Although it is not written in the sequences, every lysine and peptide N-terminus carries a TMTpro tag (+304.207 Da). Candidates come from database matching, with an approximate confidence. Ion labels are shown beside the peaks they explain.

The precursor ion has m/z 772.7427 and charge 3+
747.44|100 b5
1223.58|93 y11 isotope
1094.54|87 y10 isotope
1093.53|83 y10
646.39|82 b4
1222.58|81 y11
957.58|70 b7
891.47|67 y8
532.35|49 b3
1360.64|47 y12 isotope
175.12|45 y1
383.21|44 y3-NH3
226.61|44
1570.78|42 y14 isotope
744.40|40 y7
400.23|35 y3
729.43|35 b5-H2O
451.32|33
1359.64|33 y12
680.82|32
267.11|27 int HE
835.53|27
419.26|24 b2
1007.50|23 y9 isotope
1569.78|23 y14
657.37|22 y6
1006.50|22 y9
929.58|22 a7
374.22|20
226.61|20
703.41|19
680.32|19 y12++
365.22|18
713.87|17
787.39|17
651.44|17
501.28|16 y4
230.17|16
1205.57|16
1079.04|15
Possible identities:
1. GGLNTPLHESDFSGVTPQR (firm, 99%)
Mods: only the fixed ones | Chemical formula: C94[13C]7H159N27[15N]2O33 | Matched intensity: 80% | Bond coverage: 14 of 18 | Neutral mass: 2315.206 Da

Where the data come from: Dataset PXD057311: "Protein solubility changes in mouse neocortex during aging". Sample: Mus musculus. The sample: run type: fraction series; material: neocortex; fraction: basic pH fraction 64. Peptides were generated by digestion with trypsin. The instrument was Orbitrap Exploris 480, and the fragmentation method was HCD.